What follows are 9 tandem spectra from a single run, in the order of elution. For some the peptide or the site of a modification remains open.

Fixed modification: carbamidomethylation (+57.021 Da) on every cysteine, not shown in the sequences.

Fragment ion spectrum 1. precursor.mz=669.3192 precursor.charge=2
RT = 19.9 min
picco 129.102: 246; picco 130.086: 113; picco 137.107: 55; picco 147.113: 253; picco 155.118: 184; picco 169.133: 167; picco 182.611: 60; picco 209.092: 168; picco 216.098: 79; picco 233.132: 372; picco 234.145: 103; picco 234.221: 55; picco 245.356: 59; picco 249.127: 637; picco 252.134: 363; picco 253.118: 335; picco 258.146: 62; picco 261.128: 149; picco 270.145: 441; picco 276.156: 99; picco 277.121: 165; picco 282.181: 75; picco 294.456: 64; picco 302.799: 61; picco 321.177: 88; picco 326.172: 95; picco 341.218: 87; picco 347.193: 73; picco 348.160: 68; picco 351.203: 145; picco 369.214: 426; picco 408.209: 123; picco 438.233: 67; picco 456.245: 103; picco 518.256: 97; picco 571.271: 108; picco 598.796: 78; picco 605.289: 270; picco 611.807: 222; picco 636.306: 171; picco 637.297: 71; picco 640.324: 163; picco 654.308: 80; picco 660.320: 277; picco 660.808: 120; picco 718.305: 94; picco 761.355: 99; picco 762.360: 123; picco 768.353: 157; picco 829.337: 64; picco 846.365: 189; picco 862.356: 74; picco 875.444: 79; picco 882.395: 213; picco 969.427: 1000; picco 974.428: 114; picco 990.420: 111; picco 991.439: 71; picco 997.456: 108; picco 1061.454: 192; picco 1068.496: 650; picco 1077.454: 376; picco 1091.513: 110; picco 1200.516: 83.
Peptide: [+26.0157]-DKVSNYSGNAEK
Match probability: 0.85
Peak assignments:
ion	m/z
y1	147.113
y2	276.156
y3	347.193
y5	518.256
y6	605.289
y7	768.353
y8	882.395
y9	969.427
y10	1068.496
y11(2+)	598.796
b2	270.145
b3	369.214
b4	456.245
b9	991.439
y1-18	129.102
y1-17	130.086
y2-18	258.146
b2-18	252.134
b2-17	253.118
b3-18	351.203
b4-18	438.233
b9-17	974.428
a3	341.218
precursor-18(2+)	660.320
precursor-17(2+)	660.808

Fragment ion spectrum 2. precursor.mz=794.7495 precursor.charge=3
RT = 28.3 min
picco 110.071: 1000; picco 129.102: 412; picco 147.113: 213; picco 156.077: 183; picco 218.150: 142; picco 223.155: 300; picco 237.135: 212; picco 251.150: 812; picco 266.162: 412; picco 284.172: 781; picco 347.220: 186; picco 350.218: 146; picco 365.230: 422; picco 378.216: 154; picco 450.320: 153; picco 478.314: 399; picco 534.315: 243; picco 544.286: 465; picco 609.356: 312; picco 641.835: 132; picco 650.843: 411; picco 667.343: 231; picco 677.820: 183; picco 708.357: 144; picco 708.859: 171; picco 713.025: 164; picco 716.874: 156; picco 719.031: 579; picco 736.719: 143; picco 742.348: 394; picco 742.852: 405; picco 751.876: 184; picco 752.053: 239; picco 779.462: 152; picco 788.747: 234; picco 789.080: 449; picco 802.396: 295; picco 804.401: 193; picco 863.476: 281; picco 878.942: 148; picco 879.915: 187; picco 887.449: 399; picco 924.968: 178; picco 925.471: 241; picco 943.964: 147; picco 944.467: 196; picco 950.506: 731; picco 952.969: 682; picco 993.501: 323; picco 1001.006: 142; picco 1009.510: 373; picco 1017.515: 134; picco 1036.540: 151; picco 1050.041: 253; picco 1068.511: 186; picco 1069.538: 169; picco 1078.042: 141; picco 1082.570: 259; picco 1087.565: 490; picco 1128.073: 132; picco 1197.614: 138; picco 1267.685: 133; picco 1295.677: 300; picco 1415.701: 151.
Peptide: KVHLMGLTSN[+0.9840]GGVHSSLEHLHK
Match probability: 0.99
Peak assignments:
ion	m/z
y1	147.113
y2	284.172
y4	534.315
y7	863.476
y8	950.506
y9	1087.565
y9(2+)	544.286
y12(2+)	650.843
y13	1415.701
y13(2+)	708.357
y14(2+)	751.876
y15(2+)	802.396
y17(2+)	887.449
y18(2+)	952.969
y19(2+)	1009.510
y20(2+)	1078.042
y20(3+)	719.031
y21(3+)	752.053
b3	365.230
b4	478.314
b5	609.356
b7	779.462
b10	1082.570
b13	1295.677
b14(2+)	716.874
b18(2+)	924.968
b19(2+)	993.501
b20(2+)	1050.041
y1-18	129.102
y2-18	266.162
y12-18(2+)	641.835
y17-17(2+)	878.942
y18-18(2+)	943.964
y19-17(2+)	1001.006
b3-18	347.220
a4	450.320
a13	1267.685
precursor-18(3+)	788.747
precursor-17(3+)	789.080
internal-HL-28	223.155
internal-VH	237.135
internal-HL	251.150
internal-VHL	350.218
immonium H	110.071
y13(2+) iso1	708.859
b18(2+) iso1	925.471
y18-18(2+) iso1	944.467

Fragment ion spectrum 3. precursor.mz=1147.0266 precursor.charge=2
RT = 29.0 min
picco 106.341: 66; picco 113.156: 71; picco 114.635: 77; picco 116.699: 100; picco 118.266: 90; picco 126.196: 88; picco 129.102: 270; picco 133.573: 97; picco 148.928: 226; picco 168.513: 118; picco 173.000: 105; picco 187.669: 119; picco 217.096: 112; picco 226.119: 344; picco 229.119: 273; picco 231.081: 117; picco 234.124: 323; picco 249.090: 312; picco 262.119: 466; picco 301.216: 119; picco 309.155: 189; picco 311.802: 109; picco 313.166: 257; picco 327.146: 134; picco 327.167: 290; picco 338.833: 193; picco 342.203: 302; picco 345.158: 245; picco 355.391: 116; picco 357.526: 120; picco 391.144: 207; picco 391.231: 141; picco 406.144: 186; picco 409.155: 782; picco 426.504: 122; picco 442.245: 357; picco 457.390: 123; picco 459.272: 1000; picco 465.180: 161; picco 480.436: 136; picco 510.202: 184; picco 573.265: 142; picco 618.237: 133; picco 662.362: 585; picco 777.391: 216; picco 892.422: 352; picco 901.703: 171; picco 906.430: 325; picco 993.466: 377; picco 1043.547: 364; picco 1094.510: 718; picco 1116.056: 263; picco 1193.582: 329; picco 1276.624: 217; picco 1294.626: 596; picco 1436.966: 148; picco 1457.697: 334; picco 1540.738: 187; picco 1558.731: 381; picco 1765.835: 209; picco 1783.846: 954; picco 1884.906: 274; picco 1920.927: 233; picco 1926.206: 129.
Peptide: NFM[+15.9949]TPQTYTVTSEDGQW[+15.9949]KK
Match probability: 0.70
Peak assignments:
ion	m/z
y5	662.362
y6	777.391
y7	906.430
y8	993.466
y9	1094.510
y10	1193.582
y11	1294.626
y12	1457.697
y13	1558.731
y15	1783.846
y15(2+)	892.422
y16	1884.906
b2	262.119
b3	409.155
b4	510.202
y1-18	129.102
y3-18	459.272
y11-18	1276.624
y13-18	1540.738
y15-18	1765.835
b3-64	345.158
b3-18	391.144
a2	234.124
internal-PQ	226.119
internal-M[+15.9949]T-18	231.081
internal-M[+15.9949]T	249.090
internal-TPQ-18	309.155
internal-TPQ	327.167

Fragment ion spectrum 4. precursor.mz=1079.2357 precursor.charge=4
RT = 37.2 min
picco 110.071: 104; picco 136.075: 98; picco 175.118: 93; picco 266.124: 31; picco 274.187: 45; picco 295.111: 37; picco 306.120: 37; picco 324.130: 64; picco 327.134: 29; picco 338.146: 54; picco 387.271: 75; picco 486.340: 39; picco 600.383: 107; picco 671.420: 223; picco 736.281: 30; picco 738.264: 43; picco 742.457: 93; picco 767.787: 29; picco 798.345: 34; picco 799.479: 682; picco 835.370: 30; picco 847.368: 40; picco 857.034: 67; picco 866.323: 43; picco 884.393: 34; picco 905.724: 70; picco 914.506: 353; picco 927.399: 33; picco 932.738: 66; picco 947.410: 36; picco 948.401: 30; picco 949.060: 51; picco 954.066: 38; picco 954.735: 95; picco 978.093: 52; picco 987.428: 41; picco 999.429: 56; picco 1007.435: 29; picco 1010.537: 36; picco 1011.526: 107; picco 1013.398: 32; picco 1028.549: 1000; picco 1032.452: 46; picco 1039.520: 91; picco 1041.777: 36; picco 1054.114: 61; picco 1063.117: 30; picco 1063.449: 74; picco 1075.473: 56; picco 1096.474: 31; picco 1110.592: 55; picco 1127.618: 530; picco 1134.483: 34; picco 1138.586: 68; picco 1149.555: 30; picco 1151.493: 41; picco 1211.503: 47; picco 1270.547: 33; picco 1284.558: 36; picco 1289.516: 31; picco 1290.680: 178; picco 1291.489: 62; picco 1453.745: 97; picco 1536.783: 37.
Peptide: GEHM[+15.9949]NHQFYDNEQDKIHQHFFMYYVNN[+0.9840]GTANVLVR picked at isotope +1
Match probability: 0.30
Alternative assignments: GEHM[+15.9949]NHQFYDNEQDKIHQHFFMYYVN[+0.9840]NGTANVLVR picked at isotope +1 (prob. 0.10); GEHM[+15.9949]NHQFYDN[+0.9840]EQDKIHQHFFMYYVNNGTANVLVR picked at isotope +1 (prob. 0.05); GEHM[+15.9949]N[+0.9840]HQFYDNEQDKIHQHFFMYYVNNGTANVLVR picked at isotope +1 (prob. 0.05)
Peak assignments for the first candidate:
ion	m/z
y1	175.118
y2	274.187
y3	387.271
y4	486.340
y5	600.383
y6	671.420
b3	324.130
b18(2+)	1134.483
b3-18	306.120
immonium H	110.071
immonium Y	136.075

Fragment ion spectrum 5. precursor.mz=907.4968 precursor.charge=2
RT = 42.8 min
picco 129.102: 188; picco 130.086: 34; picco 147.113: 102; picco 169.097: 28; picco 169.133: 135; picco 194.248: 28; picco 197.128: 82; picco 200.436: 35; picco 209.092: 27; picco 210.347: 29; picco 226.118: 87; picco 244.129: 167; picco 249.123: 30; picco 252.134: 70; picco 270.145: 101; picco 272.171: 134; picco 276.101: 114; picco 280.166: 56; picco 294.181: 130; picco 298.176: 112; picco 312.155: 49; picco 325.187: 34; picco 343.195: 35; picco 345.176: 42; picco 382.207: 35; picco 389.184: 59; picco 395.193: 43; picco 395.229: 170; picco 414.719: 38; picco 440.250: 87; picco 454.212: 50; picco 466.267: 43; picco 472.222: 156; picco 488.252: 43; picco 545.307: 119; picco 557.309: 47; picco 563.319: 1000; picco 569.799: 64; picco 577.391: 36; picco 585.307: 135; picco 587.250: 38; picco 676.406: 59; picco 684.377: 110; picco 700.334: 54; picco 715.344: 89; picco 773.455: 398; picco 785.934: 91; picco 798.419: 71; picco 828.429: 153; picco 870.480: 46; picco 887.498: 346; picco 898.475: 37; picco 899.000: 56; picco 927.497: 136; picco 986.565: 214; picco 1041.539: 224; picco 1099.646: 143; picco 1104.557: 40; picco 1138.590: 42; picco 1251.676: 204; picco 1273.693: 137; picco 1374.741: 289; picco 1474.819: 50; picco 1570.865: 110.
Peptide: unknown

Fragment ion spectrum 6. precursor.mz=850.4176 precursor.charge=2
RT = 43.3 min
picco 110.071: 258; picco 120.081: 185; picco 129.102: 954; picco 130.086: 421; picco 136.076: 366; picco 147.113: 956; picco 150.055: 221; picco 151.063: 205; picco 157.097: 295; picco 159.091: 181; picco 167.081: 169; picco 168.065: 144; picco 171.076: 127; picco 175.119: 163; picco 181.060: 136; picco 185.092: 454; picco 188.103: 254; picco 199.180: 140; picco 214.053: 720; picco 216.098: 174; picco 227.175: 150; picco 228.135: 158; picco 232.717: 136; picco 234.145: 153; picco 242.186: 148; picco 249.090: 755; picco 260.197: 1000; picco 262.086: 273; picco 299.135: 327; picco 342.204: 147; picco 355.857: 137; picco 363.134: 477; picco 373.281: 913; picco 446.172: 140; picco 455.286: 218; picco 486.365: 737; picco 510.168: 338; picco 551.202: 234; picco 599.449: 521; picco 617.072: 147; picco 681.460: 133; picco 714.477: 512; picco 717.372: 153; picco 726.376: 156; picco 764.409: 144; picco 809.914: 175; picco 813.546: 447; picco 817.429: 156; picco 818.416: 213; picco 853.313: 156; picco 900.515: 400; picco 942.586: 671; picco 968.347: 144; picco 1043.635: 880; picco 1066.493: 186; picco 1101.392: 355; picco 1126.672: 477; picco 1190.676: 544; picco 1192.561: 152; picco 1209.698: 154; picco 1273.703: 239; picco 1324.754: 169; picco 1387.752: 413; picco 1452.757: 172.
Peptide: TMNM[+31.9898]M[+15.9949]TEVDILLIK
Match probability: 0.85
Alternative assignments: TM[+31.9898]NMM[+15.9949]TEVDILLIK (prob. 0.05)
The fragments leave the site open.
Peak assignments for the first candidate:
ion	m/z
y1	147.113
y2	260.197
y3	373.281
y4	486.365
y5	599.449
y6	714.477
y7	813.546
y8	942.586
y9	1043.635
y10	1190.676
b4	510.168
b9	1101.392
y1-18	129.102
y1-17	130.086
y2-18	242.186
y10-64	1126.672
b8-18	968.347
precursor-64(2+)	818.416
internal-IL-28	199.180
internal-IL	227.175
internal-M[+15.9949]T	249.090
internal-DIL	342.204
internal-DILL	455.286

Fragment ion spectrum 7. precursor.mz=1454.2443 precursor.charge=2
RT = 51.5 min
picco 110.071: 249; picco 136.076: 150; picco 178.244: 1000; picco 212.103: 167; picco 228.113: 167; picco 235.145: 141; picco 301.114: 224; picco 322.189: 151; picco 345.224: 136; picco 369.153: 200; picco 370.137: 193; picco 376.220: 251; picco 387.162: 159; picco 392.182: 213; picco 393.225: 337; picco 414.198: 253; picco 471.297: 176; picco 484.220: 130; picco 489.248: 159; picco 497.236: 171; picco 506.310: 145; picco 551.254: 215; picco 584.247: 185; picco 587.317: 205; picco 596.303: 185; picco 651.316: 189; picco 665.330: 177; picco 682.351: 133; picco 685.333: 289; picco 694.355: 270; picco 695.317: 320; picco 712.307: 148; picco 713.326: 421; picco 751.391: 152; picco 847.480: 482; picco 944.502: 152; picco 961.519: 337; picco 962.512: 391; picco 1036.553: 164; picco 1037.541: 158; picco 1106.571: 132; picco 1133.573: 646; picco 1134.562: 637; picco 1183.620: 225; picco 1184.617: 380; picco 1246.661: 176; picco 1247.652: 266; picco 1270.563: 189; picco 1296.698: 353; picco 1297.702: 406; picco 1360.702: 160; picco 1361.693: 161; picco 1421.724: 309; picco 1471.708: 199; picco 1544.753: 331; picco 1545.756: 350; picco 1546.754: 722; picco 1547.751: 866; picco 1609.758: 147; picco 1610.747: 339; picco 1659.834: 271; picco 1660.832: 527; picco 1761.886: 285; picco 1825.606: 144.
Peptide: YVEPSHPILFLPWNADQFVM[+15.9949]QTQK picked at isotope +3
Match probability: 0.35
Alternative assignments: YVEPSHPILFLPWNADQ[+0.9840]FVM[+15.9949]QTQK picked at isotope +2 (prob. 0.10); YVEPSHPILFLPWN[+0.9840]ADQFVM[+15.9949]QTQK picked at isotope +2 (prob. 0.10)
A deamidated peptide is hard to tell from a heavier isotope of the unmodified one.
Peak assignments for the first candidate:
ion	m/z
y3	376.220
y5	651.316
b3	392.182
b6	713.326
b9	1036.553
b10	1183.620
b11	1296.698
y5-64	587.317
y8-64	961.519
y13-64	1544.753
b6-18	695.317
a2	235.145
a6	685.333
immonium H	110.071
immonium Y	136.076
b10 iso1	1184.617
b11 iso1	1297.702
y13-64 iso1	1545.756
y13-64 iso2	1546.754
y13-64 iso3	1547.751

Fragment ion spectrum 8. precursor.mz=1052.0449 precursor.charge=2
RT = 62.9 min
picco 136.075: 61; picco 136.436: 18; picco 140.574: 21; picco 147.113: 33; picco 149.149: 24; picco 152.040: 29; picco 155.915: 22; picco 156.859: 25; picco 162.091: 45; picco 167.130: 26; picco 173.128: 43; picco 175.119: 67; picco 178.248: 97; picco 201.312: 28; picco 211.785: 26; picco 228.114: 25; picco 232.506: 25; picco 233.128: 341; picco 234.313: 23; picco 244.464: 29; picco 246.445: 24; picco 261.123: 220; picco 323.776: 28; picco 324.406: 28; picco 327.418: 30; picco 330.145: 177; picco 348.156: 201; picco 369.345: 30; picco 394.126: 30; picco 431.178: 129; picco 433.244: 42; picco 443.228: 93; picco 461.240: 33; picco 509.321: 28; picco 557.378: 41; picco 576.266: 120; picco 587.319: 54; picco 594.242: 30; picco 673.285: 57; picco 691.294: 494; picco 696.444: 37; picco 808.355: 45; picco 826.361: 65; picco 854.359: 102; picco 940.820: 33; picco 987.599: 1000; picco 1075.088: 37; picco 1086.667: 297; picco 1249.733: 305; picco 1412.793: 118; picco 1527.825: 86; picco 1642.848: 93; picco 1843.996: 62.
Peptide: [+26.0157]-AYSLDDYYVPAYVGVLIR
Match probability: 0.90
Peak assignments:
ion	m/z
y1	175.119
y5	557.378
y9	987.599
y10	1086.667
y11	1249.733
y12	1412.793
y13	1527.825
y14	1642.848
b2	261.123
b3	348.156
b4	461.240
b5	576.266
b6	691.294
b7	854.359
b3-18	330.145
b4-18	443.228
b6-18	673.285
a2	233.128
a4	433.244
a7	826.361
internal-DDY	394.126
internal-SLDD	431.178
internal-PAYVGV	587.319
immonium Y	136.075

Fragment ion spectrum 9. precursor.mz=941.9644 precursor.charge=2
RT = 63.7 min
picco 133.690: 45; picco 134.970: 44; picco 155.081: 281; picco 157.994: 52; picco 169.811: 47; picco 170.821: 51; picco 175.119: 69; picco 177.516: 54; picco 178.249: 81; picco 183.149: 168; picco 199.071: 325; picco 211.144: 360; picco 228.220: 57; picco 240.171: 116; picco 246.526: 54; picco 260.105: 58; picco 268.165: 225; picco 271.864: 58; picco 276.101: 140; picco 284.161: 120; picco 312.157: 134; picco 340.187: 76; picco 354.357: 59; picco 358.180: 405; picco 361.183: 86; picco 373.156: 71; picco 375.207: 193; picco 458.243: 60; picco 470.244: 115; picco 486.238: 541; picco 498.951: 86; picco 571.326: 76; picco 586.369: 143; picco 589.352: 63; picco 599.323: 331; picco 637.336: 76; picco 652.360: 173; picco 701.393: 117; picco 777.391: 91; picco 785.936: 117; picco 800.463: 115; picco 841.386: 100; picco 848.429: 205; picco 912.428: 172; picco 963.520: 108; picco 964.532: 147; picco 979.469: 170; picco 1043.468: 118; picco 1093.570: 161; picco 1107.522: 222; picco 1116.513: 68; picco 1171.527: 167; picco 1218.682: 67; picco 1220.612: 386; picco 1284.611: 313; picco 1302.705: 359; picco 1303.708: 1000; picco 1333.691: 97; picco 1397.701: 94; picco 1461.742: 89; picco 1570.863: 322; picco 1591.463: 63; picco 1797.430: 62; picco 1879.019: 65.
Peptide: [+42.0106]-LAMQIIQMAGM[+15.9949]YLGER
Match probability: 0.90
Peak assignments:
ion	m/z
y1	175.119
y3	361.183
y5	637.336
y7	841.386
y8	912.428
y9	1043.468
y10	1171.527
y11	1284.611
y12	1397.701
b3	358.180
b4	486.238
b5	599.323
y7-64	777.391
y8-64	848.429
y9-64	979.469
y10-64	1107.522
y11-64	1220.612
y12-64	1333.691
a4	458.243
a5	571.326
internal-MAG	260.105
internal-AGM[+15.9949]	276.101

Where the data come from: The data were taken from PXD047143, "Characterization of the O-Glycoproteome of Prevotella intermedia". The sample was obtained from Prevotella intermedia ATCC 25611 = DSM 20706. Sample details: strain: ATCC 25611. Cleavage enzyme: trypsin. Spectra were acquired on Orbitrap Fusion Lumos.